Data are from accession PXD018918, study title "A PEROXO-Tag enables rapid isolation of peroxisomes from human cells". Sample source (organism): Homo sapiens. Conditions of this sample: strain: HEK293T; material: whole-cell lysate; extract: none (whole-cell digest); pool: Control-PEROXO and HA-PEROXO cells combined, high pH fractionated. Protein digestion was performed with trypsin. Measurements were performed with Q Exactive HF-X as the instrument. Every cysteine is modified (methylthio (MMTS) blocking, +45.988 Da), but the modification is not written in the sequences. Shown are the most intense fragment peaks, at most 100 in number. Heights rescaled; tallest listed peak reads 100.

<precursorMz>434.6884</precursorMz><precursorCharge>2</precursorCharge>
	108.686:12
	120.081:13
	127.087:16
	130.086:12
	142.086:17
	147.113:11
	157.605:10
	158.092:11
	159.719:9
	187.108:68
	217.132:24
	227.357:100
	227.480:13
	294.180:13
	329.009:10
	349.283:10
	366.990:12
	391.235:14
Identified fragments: 147.113 [y1 +K] | 294.180 [y2 +F] | 391.235 [y3 +P] | 130.086 [y1-17] | 187.108 [a2] | 120.081 [imm F]
Suggested sequence: DVNCPFK 90%
Mass error: +0.4 ppm | Share of listed intensity explained: 35% | Protein: RNA transcription, translation and transport factor protein (RTRAF, Q9Y224) | Species: Homo sapiens | Neutral mass: 867.362 Da